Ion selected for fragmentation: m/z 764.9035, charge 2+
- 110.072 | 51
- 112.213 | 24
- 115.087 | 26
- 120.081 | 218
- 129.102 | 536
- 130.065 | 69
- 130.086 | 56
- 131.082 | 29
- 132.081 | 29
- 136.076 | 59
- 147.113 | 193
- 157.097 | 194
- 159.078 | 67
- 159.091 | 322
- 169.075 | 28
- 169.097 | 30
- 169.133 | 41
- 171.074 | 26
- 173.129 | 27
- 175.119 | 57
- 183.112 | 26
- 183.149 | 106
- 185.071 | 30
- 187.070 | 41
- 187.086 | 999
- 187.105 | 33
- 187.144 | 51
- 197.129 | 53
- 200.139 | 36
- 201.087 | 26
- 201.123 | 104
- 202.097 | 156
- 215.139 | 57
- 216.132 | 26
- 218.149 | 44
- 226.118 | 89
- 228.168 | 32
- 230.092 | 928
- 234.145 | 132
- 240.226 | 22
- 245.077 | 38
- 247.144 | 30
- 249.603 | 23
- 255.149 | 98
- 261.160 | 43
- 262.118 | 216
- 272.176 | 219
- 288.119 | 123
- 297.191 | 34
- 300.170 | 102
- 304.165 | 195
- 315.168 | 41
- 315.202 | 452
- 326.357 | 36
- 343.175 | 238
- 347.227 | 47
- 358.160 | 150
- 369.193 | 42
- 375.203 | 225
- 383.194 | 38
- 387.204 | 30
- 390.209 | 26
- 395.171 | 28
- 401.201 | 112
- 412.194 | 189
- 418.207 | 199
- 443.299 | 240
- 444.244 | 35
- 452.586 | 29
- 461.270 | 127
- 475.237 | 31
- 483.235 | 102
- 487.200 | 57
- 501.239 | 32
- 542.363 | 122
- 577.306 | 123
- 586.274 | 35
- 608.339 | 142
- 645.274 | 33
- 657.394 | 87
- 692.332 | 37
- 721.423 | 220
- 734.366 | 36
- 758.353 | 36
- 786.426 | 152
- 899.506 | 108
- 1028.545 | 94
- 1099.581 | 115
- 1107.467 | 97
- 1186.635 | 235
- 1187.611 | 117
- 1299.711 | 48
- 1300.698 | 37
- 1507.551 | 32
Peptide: [+43.0058]-WLSAEIEDVKPAK
ID confidence: confident, 99%
Modifications: carbamylation on the N-terminus; Formula: C69H109N17O22; Calculated monoisotopic mass: 1527.7933 Da; Error: -0.6 ppm; Matched intensity: 48%; Backbone bonds with an ion: 12 of 12; Protein: NADH dehydrogenase [ubiquinone] 1 alpha subcomplex subunit 9, mitochondrial (NDUFA9, Q16795); Location: 361-373; Species: Homo sapiens
What each peak is: 129.102 y1-H2O, 130.086 y1-NH3, 147.113 y1, 159.091 imm(W), 200.139 y2-H2O, 201.123 y2-NH3, 202.097 a1, 218.149 y2, 230.092 b1, 288.119 int. SAE, 297.191 y3-H2O, 315.202 y3, 343.175 b2, 358.160 int. IED, 401.201 int. LSAE, 412.194 b3-H2O, 443.299 y4, 483.235 b4-H2O, 487.200 int. EIED, 501.239 b4, 542.363 y5, 657.394 y6, 786.426 y7, 899.506 y8, 1028.545 y9, 1099.581 y10, 1186.635 y11, 1299.711 y12

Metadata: Taxonomy: Homo sapiens. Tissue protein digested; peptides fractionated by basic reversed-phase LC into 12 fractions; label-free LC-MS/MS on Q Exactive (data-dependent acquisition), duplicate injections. Experimental condition: material: lung tissue; clinical group: lung squamous cell carcinoma tumor; method: label-free LC-MS/MS, Q Exactive, basic reversed-phase fractionation; fraction: bRPLC fraction 03. Digested with trypsin. The peptide ions were fragmented by HCD.